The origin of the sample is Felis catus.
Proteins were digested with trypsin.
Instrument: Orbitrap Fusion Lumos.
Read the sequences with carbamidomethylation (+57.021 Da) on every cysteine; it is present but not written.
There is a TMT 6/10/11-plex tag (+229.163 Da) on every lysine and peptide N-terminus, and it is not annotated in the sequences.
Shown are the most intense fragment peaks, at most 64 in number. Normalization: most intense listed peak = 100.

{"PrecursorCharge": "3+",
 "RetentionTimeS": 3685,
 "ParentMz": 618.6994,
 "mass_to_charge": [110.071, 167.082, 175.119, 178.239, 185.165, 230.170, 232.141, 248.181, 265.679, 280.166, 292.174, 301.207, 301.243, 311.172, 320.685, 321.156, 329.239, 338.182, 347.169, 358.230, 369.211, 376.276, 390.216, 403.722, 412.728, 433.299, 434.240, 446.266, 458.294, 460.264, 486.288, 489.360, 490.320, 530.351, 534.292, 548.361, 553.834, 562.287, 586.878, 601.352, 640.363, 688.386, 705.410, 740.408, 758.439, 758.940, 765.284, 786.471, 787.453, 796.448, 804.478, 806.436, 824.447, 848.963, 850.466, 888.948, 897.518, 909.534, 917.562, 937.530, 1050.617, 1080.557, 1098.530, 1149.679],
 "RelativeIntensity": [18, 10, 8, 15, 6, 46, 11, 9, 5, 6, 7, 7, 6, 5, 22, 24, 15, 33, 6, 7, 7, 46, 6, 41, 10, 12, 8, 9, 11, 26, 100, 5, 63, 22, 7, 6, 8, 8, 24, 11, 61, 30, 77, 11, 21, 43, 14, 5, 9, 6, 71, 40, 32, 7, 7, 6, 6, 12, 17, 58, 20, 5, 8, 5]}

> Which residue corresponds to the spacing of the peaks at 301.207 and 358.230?
The interval measures 57.023 and matches glycine (G), residue mass 57.021.

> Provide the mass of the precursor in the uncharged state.
1853.076 Da, calculated as (m/z − 1.00728) × 3.

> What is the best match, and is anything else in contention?
AGQPGPSLIVSQNK
Match confidence: firm

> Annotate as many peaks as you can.
| m/z | ion |
|---|---|
| 230.170 | tag ion |
| 301.207 | b1 |
| 358.230 | b2 |
| 376.276 | y1 |
| 458.294 | a3 |
| 486.288 | b3 |
| 490.320 | y2 |
| 601.352 | y3-NH3 |
| 640.363 | b5 |
| 688.386 | y4-NH3 |
| 705.410 | y4 |
| 786.471 | y5-H2O |
| 787.453 | y5-NH3 |
| 796.448 | a7 |
| 804.478 | y5 |
| 806.436 | b7-H2O |
| 824.447 | b7 |
| 909.534 | a8 |
| 917.562 | y6 |
| 937.530 | b8 |
| 1050.617 | b9 |
| 1149.679 | b10 |

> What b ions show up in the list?
b1, b2, b3, b5, b7, b8, b9 and b10.

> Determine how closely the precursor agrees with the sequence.
Theoretical m/z = 618.6998, thus error = -0.7 ppm.